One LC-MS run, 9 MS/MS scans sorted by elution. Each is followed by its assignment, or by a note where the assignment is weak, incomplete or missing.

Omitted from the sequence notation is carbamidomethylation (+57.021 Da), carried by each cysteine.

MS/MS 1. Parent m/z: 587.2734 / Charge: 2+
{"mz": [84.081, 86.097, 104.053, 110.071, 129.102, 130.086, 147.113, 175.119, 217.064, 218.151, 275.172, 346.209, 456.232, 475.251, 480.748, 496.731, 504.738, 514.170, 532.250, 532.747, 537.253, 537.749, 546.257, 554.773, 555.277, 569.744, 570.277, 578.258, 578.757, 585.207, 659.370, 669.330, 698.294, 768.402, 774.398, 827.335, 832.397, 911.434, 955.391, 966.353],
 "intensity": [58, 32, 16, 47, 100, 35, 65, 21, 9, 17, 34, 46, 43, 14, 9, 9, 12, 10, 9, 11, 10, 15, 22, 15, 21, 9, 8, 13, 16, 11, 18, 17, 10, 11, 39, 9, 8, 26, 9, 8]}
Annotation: 147.113 [y1+ +K], 218.151 [y2+ +A], 275.172 [y3+ +G], 346.209 [y4+ +A], 475.251 [y5+ +E], 659.370 [y7+ +AI], 774.398 [y8+ +D], 456.232 [y9++ +H], 514.170 [b4+], 585.207 [b5+ +A], 698.294 [b6+ +I], 827.335 [b7+ +E], 955.391 [b9+ +AG], 129.102 [y1-H2O+], 130.086 [y1-NH3+], 504.738 [y10-NH3++], 554.773 [p-CH4SO++], 578.258 [p-NH3++], 84.081 [Imm-K-NH3], 86.097 [Imm-L/I], 104.053 [Imm-M], 110.071 [Imm-H], 555.277 [p-CH4SO++ 13C], 578.757 [p-NH3++ 13C]
Putative peptide: M(ox)NHDAIEAGAK with an M+1 precursor
Chance of being right: 98%
Modified residues: oxidation on M1
Intensity explained: 77%
Source protein: Pyruvate:ferredoxin oxidoreductase (nifJ, B0MBA7)
Location: 596-606
Neutral mass: 1172.532 Da (M+1 peak)

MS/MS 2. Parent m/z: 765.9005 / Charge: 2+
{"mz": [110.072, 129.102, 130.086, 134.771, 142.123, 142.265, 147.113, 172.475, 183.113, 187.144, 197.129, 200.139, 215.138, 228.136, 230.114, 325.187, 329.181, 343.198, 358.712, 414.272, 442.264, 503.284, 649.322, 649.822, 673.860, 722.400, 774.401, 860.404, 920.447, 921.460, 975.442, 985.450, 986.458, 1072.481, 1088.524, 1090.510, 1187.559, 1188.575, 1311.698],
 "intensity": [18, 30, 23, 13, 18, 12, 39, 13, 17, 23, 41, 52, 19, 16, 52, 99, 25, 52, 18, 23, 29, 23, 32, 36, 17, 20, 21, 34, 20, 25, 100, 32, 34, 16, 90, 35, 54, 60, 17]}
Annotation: 147.113 [y1+ +K], 503.284 [y4+ +NLE], 860.404 [y7+ +NQD], 975.442 [y8+ +D], 1088.524 [y9+ +I], 215.138 [b2+ +IT], 343.198 [b3+ +Q], 442.264 [b4+ +V], 129.102 [y1-H2O+], 130.086 [y1-NH3+], 649.322 [y11-H2O++], 649.822 [y11-NH3++], 197.129 [b2-H2O+], 325.187 [b3-H2O+], 187.144 [a2+], 414.272 [a4+], 200.139 [int QV-CO], 228.136 [int QV], 230.114 [int TQ], 329.181 [int TQV]
Putative peptide: ITQVIDNQDNLEK with an M+1 precursor
Chance of being right: 99%
Modified residues: none
Intensity explained: 65%
Source protein: Mannitol-specific phosphotransferase enzyme IIA component (mtlA, B0MBD8)
Location: 590-602
Neutral mass: 1529.786 Da (M+1 peak)

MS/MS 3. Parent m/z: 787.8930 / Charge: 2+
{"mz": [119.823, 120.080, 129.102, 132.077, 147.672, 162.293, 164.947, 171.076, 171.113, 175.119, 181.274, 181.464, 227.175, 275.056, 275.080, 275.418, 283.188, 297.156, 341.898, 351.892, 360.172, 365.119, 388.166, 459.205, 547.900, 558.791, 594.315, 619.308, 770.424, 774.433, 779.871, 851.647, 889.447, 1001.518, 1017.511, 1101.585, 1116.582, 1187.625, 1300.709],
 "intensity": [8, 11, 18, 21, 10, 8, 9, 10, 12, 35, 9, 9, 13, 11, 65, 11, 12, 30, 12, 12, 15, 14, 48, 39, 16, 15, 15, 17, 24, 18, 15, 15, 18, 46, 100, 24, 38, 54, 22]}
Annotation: 175.119 [y1+ +R], 774.433 [y6+], 889.447 [y7+ +D], 1017.511 [y9+ +GA], 1116.582 [y10+ +V], 558.791 [y10++], 1187.625 [y11+ +A], 594.315 [y11++], 1300.709 [y12+ +L], 275.080 [b2+ +NC], 388.166 [b3+ +L], 459.205 [b4+ +A], 360.172 [a3+], 171.113 [int AV]
Putative peptide: NCLAVGADH(ox)AYLVR
Chance of being right: 70%
Neutral mass: 1573.771 Da

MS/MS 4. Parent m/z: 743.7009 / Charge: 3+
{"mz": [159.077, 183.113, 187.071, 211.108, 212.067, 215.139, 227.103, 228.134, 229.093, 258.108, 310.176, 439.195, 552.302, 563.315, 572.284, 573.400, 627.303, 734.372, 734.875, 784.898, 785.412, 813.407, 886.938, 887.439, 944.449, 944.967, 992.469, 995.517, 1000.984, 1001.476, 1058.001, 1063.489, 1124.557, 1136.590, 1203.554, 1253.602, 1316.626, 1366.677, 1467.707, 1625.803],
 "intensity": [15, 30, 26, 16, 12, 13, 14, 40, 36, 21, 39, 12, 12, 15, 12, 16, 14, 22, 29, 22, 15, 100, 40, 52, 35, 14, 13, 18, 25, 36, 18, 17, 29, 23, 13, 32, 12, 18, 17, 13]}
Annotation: 310.176 [y2+ +YK], 552.302 [y4+ +EL], 995.517 [y8+], 1124.557 [y9+ +E], 1253.602 [y10+ +E], 627.303 [y10++], 1366.677 [y11+ +L], 734.372 [y12++ +T], 784.898 [y13++ +T], 1625.803 [y14+ +G], 813.407 [y14++], 886.938 [y15++ +F], 1000.984 [y17++ +NN], 1058.001 [y18++ +N], 228.134 [b2+ +LN], 992.469 [y17-NH3++], 211.108 [b2-NH3+], 439.195 [b4-NH3+], 159.077 [int GT], 215.139 [int TL], 229.093 [int NN], 734.875 [y12++ 13C], 887.439 [y15++ 13C]
Putative peptide: LNNNFGTTLEEATRDELYK with an M+1 precursor
Chance of being right: 95%
Modified residues: none
Intensity explained: 66%
Source protein: Alpha-1,4 glucan phosphorylase (glgP, B0M9V7)
Location: 21-39
Neutral mass: 2228.081 Da (M+1 peak)

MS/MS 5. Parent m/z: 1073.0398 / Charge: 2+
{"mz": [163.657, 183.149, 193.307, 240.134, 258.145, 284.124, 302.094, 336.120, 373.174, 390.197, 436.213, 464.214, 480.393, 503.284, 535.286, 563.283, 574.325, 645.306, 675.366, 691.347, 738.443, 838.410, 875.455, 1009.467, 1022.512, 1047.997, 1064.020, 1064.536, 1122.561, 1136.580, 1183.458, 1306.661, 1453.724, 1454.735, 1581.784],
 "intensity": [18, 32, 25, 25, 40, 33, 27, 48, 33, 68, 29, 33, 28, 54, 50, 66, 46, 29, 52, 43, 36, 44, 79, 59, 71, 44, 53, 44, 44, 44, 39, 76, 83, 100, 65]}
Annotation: 390.197 [y3+ +NEK], 503.284 [y4+ +L], 574.325 [y5+ +A], 675.366 [y6+ +T], 875.455 [y8+ +AE], 1022.512 [y9+ +F], 1306.661 [y12+ +GNI], 1453.724 [y13+ +F], 1581.784 [y14+ +Q], 464.214 [b4+], 563.283 [b5+ +V], 691.347 [b6+ +Q], 838.410 [b7+ +F], 1009.467 [b9+ +GN], 1122.561 [b10+ +I], 258.145 [y2-H2O+], 373.174 [y3-NH3+], 284.124 [b3-NH3+], 535.286 [a5+], 1064.020 [p-NH3++], 336.120 [int DGY], 1454.735 [y13+ 13C]
Putative peptide: KDGYVQFGNIFAETALNEK with an M+1 precursor
Chance of being right: 99%
Modified residues: none
Intensity explained: 75%
Source protein: Rubrerythrin (ANACAC_02855, B0MH93)
Location: 36-54
Neutral mass: 2144.065 Da (M+1 peak)

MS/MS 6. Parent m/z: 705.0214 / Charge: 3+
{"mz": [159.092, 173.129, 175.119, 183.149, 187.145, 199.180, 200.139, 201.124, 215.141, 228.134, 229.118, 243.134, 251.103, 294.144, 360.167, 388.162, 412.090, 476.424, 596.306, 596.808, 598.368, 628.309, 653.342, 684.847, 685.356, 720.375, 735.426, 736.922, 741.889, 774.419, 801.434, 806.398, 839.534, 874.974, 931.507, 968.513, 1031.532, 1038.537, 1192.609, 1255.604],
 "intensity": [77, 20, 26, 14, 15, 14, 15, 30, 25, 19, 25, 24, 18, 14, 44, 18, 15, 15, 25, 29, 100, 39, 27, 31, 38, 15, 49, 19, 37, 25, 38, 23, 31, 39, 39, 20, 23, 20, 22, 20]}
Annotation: 175.119 [y1+ +R], 598.368 [y5+], 735.426 [y6+ +H], 1255.604 [y11+], 628.309 [y11++], 684.847 [y12++ +L], 388.162 [b4+], 596.306 [y11-CH4SO++], 360.167 [a4+], 159.092 [Imm-W], 596.808 [y11-CH4SO++ 13C]
Putative peptide: GSGWIEILGCGM(ox)VHPNVLR with an M+2 precursor
Chance of being right: 90%
Modified residues: oxidation on M12
Intensity explained: 40%
Source protein: Phenylalanine--tRNA ligase alpha subunit (pheS, B0MJ28)
Location: 305-323
Neutral mass: 2112.042 Da (M+2 peak)

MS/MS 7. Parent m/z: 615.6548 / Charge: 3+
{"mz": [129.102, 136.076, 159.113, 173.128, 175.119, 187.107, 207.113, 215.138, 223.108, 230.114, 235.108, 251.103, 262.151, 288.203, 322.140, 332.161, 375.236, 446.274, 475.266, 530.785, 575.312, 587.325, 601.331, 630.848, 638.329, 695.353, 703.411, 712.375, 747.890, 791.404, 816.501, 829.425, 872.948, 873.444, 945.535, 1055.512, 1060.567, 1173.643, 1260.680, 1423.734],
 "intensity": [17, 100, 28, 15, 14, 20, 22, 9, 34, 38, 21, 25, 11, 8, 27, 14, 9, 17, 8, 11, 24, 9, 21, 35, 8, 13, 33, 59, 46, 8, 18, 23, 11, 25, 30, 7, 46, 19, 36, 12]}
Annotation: 175.119 [y1+ +R], 262.151 [y2+ +S], 375.236 [y3+ +L], 446.274 [y4+ +A], 575.312 [y5+ +E], 703.411 [y6+ +K], 816.501 [y7+ +L], 945.535 [y8+ +E], 1060.567 [y9+ +D], 530.785 [y9++], 1173.643 [y10+ +I], 587.325 [y10++], 1260.680 [y11+ +S], 630.848 [y11++], 1423.734 [y12+ +Y], 712.375 [y12++], 747.890 [y13++ +A], 829.425 [y14++ +Y], 872.948 [y15++ +S], 187.107 [b2+ +VS], 332.161 [b3-H2O+], 159.113 [a2+], 207.113 [int YA-CO], 223.108 [int SY-CO], 235.108 [int YA], 251.103 [int SY], 322.140 [int SYA], 136.076 [Imm-Y], 873.444 [y15++ 13C]
Putative peptide: VSYAYSIDELKEALSR with an M+1 precursor
Chance of being right: 99%
Modified residues: none
Intensity explained: 84%
Source protein: Aminotransferase (ANACAC_02010, B0MEL5)
Location: 361-376
Neutral mass: 1843.943 Da (M+1 peak)

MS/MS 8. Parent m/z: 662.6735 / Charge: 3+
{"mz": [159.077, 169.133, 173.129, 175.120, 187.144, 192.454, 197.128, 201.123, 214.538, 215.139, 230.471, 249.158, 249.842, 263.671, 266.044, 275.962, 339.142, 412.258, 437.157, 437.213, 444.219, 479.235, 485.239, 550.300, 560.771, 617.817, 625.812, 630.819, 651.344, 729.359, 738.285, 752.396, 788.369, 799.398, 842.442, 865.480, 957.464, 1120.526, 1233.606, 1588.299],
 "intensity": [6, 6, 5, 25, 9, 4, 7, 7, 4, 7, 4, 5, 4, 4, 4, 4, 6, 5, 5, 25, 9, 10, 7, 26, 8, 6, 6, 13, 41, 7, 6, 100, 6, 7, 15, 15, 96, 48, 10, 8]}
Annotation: 175.120 [y1+ +R], 437.213 [y3+ +FD], 550.300 [y4+ +I], 651.344 [y5+ +T], 752.396 [y6+ +T], 865.480 [y7+ +I], 159.077 [b2+ +SA], 444.219 [b4+ +ER], 729.359 [b7+ +PTS], 842.442 [b8+ +L], 957.464 [b9+ +D], 479.235 [b9++], 1120.526 [b10+ +Y], 560.771 [b10++], 1233.606 [b11+ +I], 173.129 [int SL-CO], 187.144 [int IT-CO], 197.128 [int IT-H2O], 201.123 [int SL], 215.139 [int IT]
Putative peptide: SAERPTSLDYITTIFDR with an M+1 precursor
Chance of being right: 99%
Modified residues: none
Intensity explained: 80%
Source protein: Acetyl-coenzyme A carboxylase carboxyl transferase subunit alpha (accA, B0MI47)
Location: 17-33
Neutral mass: 1984.999 Da (M+1 peak)

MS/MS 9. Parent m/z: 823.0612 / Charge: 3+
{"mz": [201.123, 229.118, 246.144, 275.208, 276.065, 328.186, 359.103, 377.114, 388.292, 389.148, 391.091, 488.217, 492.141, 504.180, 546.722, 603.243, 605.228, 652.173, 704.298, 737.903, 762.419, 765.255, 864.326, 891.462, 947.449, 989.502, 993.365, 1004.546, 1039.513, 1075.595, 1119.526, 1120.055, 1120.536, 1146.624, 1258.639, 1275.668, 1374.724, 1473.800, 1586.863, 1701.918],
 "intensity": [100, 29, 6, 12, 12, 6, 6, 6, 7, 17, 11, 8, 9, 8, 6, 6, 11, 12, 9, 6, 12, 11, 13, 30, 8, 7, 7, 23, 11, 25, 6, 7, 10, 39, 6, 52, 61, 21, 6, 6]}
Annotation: 275.208 [y2+ +KK], 388.292 [y3+ +I], 762.419 [y6+ +NME], 891.462 [y7+ +E], 1004.546 [y8+ +I], 1075.595 [y9+ +A], 1146.624 [y10+ +A], 1275.668 [y11+ +E], 1374.724 [y12+ +V], 1473.800 [y13+ +V], 1701.918 [y15+ +DL], 1039.513 [y18++ +TDC], 1119.526 [y19++ +C], 229.118 [b2+ +DI], 389.148 [b3+ +C], 605.228 [b5+ +TD], 765.255 [b6+ +C], 993.365 [b8+ +DL], 1258.639 [y11-NH3+], 201.123 [a2+], 276.065 [int DC], 328.186 [int DLV], 359.103 [int CTD-H2O], 377.114 [int CTD], 391.091 [int DCD], 488.217 [int CDLV], 492.141 [int TDCD], 504.180 [int DCDL]
Putative peptide: DICTDCDLVVEAAIENMEIKK with an M+1 precursor
Chance of being right: 99%
Modified residues: only the fixed ones
Intensity explained: 85%
Source protein: 3-hydroxybutyryl-CoA dehydrogenase (ANACAC_00254, B0M9N2)
Location: 75-95
Neutral mass: 2466.162 Da (M+1 peak)

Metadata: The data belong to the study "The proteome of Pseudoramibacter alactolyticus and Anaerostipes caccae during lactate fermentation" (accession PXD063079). The study covers Anaerostipes caccae and Pseudoramibacter alactolyticus. Conditions of this sample: material: cells; time: mid-exponential phase. Peptides were generated by digestion with trypsin. The measurements used Q Exactive as the mass spectrometer and HCD for fragmentation.